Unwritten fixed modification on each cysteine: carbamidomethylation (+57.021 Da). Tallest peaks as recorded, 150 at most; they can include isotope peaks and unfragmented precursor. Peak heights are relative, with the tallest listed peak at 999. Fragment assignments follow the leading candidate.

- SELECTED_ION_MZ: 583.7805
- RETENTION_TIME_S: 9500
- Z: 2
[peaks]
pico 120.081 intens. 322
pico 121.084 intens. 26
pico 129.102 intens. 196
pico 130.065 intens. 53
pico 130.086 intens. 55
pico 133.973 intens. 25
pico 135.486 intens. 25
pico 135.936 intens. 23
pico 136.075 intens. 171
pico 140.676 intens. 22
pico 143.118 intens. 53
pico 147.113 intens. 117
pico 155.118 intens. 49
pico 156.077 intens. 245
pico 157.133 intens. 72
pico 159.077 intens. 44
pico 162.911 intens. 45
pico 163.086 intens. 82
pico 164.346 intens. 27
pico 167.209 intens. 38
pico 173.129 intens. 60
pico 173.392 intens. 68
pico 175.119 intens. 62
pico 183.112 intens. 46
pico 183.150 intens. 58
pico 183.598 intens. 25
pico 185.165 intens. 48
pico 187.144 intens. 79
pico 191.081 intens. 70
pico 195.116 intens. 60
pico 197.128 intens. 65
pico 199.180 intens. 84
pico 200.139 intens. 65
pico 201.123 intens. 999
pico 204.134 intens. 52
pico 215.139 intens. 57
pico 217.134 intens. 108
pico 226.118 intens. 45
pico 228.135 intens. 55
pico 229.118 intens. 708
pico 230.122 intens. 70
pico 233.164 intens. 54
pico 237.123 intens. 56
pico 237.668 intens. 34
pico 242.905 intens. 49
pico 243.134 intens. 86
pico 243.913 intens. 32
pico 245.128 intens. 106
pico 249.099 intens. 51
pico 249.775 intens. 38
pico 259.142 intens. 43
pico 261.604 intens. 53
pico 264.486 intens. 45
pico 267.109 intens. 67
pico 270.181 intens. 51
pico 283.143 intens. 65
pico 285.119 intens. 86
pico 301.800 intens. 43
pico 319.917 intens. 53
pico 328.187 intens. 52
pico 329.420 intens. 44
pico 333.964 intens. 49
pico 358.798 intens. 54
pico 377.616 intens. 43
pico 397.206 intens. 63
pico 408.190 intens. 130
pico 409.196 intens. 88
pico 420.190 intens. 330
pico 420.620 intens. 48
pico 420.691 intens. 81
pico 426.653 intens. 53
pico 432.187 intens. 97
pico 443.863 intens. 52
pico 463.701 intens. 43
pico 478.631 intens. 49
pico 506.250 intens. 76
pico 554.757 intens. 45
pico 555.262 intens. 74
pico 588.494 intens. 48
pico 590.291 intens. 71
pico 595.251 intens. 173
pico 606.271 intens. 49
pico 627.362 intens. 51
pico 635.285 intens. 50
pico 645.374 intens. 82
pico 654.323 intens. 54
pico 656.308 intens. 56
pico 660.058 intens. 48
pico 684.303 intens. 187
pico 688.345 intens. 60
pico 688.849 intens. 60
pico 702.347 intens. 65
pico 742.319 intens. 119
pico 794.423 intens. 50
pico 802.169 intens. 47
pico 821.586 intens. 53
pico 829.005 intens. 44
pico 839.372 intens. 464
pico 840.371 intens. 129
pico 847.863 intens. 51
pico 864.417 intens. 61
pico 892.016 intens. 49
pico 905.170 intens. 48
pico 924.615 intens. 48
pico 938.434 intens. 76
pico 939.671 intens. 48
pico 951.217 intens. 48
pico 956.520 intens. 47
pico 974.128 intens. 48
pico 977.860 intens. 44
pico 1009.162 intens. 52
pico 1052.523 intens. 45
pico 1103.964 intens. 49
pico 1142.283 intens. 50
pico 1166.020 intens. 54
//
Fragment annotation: [(156.077, "y1 +H"), (285.119, "y2 +E"), (432.187, "y3 +F"), (595.251, "y4 +Y"), (742.319, "y5 +F"), (839.372, "y6 +P"), (420.190, "y6^2+"), (938.434, "y7 +V"), (229.118, "b2 +DI"), (328.187, "b3 +V"), (267.109, "y2-18"), (201.123, "a2"), (197.128, "internal VP"), (217.134, "internal PF-28"), (245.128, "internal PF"), (408.190, "internal PFY"), (555.262, "internal PFYF"), (684.303, "internal PFYFE"), (120.081, "Imm-F"), (136.075, "Imm-Y"), (121.084, "Imm-F iso1"), (230.122, "b2 iso1"), (420.691, "y6^2+ iso1"), (840.371, "y6 iso1")]
Sequence: DIVPFYFEH
Probability correct: 99%
Calculated monoisotopic mass: 1165.5444 Da | Error: +1.7 ppm | Bond coverage: 7 of 8 | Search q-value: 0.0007 | Observed mass: 1165.546 Da | Cleavage: one end was not made by the enzyme

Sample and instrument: Experimental condition: organism: human gut microbiota; material: fecal microbes (stool). The digest was prepared with trypsin. The peptide ions were fragmented by HCD; the mass spectrometer was Orbitrap Fusion.